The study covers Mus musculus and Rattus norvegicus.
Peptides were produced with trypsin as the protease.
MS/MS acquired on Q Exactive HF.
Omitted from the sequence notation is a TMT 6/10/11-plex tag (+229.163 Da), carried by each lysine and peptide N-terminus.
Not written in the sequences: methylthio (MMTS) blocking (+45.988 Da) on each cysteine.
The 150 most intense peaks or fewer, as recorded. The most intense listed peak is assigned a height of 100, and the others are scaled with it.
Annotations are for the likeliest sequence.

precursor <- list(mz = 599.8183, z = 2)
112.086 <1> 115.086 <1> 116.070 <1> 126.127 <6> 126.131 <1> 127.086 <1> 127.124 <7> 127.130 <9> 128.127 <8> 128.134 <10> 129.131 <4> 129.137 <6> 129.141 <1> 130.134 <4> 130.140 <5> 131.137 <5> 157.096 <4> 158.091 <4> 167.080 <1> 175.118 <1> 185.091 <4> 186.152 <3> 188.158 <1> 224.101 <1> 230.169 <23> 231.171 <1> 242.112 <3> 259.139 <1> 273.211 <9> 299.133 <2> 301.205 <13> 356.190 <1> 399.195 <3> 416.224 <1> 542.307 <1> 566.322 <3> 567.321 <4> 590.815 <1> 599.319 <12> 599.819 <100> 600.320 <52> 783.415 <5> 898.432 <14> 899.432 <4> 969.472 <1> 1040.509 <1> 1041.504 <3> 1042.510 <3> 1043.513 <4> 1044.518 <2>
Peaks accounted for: 112.09 imm. R-NH3, 126.13 tag reporter, 126.13 tag reporter, 127.12 tag reporter, 127.13 tag reporter, 128.13 tag reporter, 128.13 tag reporter, 129.13 tag reporter, 129.14 tag reporter, 129.14 tag reporter, 130.13 tag reporter, 130.14 tag reporter, 131.14 tag reporter, 157.10 internal PS-CO, 158.09 y_1-NH3, 167.08 internal PS-H2O, 175.12 y_1, 185.09 internal PS, 224.10 internal PSG-H2O, 230.17 cleaved tag, 231.17 cleaved tag 13C, 242.11 internal PSG, 273.21 a_1, 299.13 internal PSGG, 301.21 b_1, 399.20 y_4-NH3, 416.22 y_4, 542.31 b_4, 590.82 precursor-H2O++, 599.82 precursor++, 600.32 precursor++ 13C, 783.42 b_7, 898.43 y_10, 899.43 y_10 13C
Proposed peptide: APSGGPSPSGR [high]
PTMs: only the fixed ones; Calculated mass: 1197.6305 Da; Explained intensity: 88%; Stretches of unproven order: P2-G4, G5-S7, P8-G10